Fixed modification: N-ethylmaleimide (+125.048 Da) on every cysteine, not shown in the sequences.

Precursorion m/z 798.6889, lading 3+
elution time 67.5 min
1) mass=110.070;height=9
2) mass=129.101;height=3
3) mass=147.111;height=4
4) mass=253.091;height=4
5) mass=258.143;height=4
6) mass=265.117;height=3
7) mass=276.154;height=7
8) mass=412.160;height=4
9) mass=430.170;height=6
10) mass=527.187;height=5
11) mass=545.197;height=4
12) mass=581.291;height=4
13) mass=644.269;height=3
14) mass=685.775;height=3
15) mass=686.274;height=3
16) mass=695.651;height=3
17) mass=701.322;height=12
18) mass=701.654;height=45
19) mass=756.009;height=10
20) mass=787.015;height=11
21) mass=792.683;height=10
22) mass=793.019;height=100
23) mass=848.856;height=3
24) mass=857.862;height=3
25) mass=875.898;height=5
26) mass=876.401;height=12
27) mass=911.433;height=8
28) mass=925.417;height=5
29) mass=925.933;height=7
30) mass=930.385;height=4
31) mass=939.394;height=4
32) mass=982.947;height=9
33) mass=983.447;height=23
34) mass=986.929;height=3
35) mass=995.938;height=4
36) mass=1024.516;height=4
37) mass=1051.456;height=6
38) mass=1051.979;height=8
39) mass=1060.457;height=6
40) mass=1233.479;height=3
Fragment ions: 110.070 is immonium H; 129.101 is y_1-H2O; 147.111 is y_1; 253.091 is HD internal; 258.143 is y_2-H2O; 265.117 is a_2; 276.154 is y_2; 412.160 is b_3-H2O; 430.170 is b_3; 527.187 is b_4-H2O; 545.197 is b_4; 581.291 is y_9++; 644.269 is b_5; 685.775 is b_12++; 686.274 is b_12++ iso1; 701.322 is y_18+++; 792.683 is precursor-H2O+++; 793.019 is precursor-NH3+++; 875.898 is y_15++; 911.433 is y_7; 930.385 is b_16-NH3++; 982.947 is y_17++; 1024.516 is y_8; 1233.479 is b_11
Best candidate: EYHDVSNAAMDHLTEYLEEK, probable
PTMs: none | Mass error: -1.4 ppm | Matched intensity: 59% | Backbone bonds with an ion: 9 of 19 | Protein: ferroxidase (RHTO0S_01e05974g, A0A061AF16) | Position in protein: 78-97 | Observed mass: 2393.045 Da

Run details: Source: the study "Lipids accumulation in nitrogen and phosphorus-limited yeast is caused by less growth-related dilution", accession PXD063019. Species in the dataset: Yarrowia lipolytica and Rhodotorula toruloides. The sample: strain: IFO0880; material: cells; method: label-free data-dependent acquisition, Orbitrap Fusion Lumos. Proteolytic enzyme: trypsin. The spectra were recorded with HCD fragmentation.